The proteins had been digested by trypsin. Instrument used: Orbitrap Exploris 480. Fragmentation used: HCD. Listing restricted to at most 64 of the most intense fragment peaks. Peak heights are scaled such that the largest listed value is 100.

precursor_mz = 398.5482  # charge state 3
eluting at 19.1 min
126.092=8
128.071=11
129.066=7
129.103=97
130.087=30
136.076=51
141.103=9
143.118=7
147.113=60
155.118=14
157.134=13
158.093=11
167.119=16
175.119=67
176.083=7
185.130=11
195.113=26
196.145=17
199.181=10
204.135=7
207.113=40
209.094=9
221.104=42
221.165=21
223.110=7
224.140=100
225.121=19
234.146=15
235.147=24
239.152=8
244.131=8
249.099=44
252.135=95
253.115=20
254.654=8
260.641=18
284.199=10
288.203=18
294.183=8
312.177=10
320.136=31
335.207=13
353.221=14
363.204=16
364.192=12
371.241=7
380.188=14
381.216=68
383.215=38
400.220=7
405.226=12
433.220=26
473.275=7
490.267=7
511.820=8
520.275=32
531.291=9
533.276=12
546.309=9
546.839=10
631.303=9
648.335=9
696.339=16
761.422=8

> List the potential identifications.
(pyro)-QHALLQHAHR (very high, 99%)

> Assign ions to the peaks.
y1 (175.119) | y2 (312.177) | y3 (383.215) | y4 (520.275) | y4++ (260.641) | y5 (648.335) | y6 (761.422) | y6++ (381.216) | y8++ (473.275) | b2 (249.099) | b3 (320.136) | b4 (433.220) | b5 (546.309) | y1-NH3 (158.093) | y5-NH3 (631.303) | a2 (221.104) | a4 (405.226)